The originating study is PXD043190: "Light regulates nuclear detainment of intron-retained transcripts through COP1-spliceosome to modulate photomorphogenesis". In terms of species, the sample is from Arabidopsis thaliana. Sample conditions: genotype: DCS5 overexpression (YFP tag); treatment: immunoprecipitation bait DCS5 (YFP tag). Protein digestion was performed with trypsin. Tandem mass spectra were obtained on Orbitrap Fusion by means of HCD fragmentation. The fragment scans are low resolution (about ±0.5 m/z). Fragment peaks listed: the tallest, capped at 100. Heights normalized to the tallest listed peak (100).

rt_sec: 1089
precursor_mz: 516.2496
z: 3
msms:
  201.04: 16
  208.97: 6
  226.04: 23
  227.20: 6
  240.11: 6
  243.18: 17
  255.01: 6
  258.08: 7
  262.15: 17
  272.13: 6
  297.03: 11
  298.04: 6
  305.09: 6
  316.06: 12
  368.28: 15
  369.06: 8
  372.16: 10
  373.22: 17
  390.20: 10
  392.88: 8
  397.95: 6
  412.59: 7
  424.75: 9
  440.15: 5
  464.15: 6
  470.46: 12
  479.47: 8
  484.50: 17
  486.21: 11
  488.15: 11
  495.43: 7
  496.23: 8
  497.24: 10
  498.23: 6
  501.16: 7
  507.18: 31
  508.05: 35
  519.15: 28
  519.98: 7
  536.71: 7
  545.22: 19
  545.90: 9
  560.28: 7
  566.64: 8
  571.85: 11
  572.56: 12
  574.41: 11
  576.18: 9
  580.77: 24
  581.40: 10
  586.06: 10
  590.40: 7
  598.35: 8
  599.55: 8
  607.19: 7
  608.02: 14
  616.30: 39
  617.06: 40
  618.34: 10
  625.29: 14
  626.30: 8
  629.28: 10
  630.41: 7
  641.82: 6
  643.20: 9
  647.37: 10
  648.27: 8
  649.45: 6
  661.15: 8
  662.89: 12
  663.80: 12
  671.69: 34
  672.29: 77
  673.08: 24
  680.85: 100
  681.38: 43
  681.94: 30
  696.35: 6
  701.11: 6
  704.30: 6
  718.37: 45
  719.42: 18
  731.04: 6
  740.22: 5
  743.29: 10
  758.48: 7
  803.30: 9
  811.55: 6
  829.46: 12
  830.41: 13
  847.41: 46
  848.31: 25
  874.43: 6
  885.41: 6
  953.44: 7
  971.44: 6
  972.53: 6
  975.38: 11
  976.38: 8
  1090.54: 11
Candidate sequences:
1. SVEAANKEAQEQDK (high, 99%)
PTMs: none | Formula: C62H103N19O27 | Mass error: -0.1 ppm | Bonds covered: 11 of 13 | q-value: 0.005 | Order taken from the database: S1-V2, D13-K14
Identified fragments:
- 262.15: y2
- 390.20: y3
- 519.15: y4
- 647.37: y5
- 718.37: y6
- 847.41: y7
- 975.38: y8
- 488.15: y8²⁺
- 545.22: y9²⁺
- 580.77: y10²⁺
- 616.30: y11²⁺
- 680.85: y12²⁺
- 316.06: b3
- 829.46: b8
- 643.20: b12²⁺
- 372.16: y3-H2O
- 373.22: y3-NH3
- 501.16: y4-H2O
- 629.28: y5-H2O
- 440.15: b5-H2O
- 519.98: y4+i
- 719.42: y6+i
- 848.31: y7+i
- 976.38: y8+i